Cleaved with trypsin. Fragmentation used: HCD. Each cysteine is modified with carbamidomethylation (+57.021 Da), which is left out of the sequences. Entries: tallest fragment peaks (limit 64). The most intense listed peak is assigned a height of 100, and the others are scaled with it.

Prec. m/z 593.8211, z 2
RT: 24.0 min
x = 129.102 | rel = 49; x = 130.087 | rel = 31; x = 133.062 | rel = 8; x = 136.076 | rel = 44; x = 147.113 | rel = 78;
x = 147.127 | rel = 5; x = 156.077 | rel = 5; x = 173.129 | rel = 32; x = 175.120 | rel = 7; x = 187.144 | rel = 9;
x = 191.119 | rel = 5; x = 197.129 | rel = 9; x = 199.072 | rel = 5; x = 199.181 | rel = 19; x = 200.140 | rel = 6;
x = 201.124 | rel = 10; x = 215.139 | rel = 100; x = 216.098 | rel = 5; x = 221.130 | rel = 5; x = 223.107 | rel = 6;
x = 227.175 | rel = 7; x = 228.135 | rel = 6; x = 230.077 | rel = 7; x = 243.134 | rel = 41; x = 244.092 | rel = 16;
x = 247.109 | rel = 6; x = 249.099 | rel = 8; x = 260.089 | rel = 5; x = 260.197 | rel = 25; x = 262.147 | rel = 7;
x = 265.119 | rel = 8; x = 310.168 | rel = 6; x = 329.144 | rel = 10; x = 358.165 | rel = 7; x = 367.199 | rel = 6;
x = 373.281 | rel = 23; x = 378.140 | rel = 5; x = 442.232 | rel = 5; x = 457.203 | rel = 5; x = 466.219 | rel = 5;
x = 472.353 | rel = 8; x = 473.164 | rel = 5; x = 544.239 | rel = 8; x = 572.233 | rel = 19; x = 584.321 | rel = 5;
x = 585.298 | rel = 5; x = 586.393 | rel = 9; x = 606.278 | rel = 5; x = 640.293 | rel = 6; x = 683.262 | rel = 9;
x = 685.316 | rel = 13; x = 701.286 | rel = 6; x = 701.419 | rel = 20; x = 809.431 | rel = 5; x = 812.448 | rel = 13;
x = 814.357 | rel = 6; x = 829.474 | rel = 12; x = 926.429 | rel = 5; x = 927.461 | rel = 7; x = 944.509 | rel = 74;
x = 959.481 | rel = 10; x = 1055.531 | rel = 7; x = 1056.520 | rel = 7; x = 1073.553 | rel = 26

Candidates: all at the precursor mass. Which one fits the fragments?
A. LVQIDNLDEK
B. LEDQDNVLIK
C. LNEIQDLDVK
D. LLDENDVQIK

The answer is B, LEDQDNVLIK. Matched b and y ions by option: 2 for A, 12 for B, 3 for C and 5 for D.

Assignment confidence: 99%
Annotation: 147.113 [y1], 260.197 [y2], 373.281 [y3], 472.353 [y4], 586.393 [y5], 701.419 [y6], 829.474 [y7], 944.509 [y8], 1073.553 [y9], 243.134 [b2], 358.165 [b3], 814.357 [b7], 129.102 [y1-H2O], 130.087 [y1-NH3], 812.448 [y7-NH3], 1055.531 [y9-H2O], 1056.520 [y9-NH3], 215.139 [a2], 199.181 [internal-LI-CO], 216.098 [internal-DQ-CO], 227.175 [internal-LI], 230.077 [internal-DN], 244.092 [internal-DQ], 329.144 [internal-DNV], 442.232 [internal-DNVL], 457.203 [internal-QDNV], 473.164 [internal-DQDN]